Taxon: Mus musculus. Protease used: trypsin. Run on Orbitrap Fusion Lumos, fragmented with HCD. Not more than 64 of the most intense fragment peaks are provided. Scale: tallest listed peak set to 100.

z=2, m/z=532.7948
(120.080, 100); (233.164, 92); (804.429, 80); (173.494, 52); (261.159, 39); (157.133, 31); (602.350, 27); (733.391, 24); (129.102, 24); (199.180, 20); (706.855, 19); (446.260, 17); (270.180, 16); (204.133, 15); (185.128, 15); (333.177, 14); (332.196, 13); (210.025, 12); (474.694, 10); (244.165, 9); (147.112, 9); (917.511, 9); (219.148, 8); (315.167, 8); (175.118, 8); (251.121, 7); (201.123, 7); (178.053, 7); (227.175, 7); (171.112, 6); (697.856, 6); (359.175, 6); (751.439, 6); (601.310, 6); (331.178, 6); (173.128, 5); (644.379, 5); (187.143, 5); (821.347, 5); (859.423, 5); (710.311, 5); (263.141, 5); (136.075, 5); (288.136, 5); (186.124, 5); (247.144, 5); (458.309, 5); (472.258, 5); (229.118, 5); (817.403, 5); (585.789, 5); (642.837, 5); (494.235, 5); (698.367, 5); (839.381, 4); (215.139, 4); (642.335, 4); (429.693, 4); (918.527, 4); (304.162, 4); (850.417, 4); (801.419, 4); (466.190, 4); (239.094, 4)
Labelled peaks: y(1) +K at 147.112, y(2) +G at 204.133, y(3) +E at 333.177, y(4) +L at 446.260, y(6) +GV at 602.350, y(7) +M at 733.391, y(8) +A at 804.429, y(9) +L at 917.511, b(2) +FL at 261.159, b(3) +A at 332.196, y(1)-H2O at 129.102, y(2)-H2O at 186.124, y(3)-H2O at 315.167, b(6)-H2O at 601.310, a(2) at 233.164, int(LA-CO) at 157.133, int(LA) at 185.128, int(GVL) at 270.180, int(MGV) at 288.136, int(AMGV) at 359.175, F immonium at 120.080
Best hit: FLAMGVLEGK
Match confidence: very high, 99%
Competing matches: nothing close
Modifications: none
Chemical formula: C49H81N11O13S
Calculated monoisotopic mass: 1063.5736 Da
Error: +1.4 ppm
Species: Mus musculus